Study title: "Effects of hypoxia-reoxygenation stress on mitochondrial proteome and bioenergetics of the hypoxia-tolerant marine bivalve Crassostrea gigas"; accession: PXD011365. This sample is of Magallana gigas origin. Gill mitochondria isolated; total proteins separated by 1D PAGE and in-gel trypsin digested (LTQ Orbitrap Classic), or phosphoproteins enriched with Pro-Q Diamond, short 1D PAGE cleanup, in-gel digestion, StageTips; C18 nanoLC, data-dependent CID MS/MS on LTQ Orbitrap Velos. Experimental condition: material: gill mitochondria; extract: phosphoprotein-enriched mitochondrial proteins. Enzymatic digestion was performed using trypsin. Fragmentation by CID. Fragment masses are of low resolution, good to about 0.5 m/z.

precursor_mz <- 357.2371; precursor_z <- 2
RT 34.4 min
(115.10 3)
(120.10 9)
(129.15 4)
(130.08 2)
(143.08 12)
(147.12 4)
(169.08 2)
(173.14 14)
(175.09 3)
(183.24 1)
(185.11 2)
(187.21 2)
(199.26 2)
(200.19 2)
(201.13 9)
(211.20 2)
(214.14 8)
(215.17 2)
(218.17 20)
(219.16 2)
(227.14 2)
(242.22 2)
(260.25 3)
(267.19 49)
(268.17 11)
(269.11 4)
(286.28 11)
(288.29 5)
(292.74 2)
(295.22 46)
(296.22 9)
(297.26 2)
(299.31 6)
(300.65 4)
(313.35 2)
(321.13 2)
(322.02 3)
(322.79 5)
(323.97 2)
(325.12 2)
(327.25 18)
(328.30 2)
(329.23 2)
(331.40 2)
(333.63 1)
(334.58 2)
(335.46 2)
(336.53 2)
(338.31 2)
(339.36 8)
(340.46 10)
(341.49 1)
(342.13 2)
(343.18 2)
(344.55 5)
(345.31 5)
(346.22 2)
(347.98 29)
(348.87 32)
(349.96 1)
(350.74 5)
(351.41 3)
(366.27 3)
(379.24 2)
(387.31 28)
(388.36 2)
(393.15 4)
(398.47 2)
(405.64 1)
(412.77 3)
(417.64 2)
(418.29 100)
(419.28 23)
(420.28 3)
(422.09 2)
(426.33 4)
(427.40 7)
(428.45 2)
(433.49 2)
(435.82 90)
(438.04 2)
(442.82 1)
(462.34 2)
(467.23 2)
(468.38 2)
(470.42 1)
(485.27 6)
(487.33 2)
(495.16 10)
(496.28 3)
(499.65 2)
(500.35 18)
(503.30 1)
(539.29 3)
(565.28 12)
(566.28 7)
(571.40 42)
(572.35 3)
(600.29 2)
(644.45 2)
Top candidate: AAAIVLR (prob. 0.99)
Elemental formula: C32H60N10O8; Theoretical neutral mass: 712.4596 Da; Matched intensity: 20%; Measured neutral mass: 712.460 Da; Residues whose order the peaks leave open: none
Assignments: a2 (115.10), b2 (143.08), y1 (175.09), b3 (214.14), y5^2 (286.28), y2 (288.29), b4 (327.25), y3 (387.31), y3 13C (388.36), b5 (426.33), y4 (500.35), b6 (539.29), y5 (571.40), y5 13C (572.35)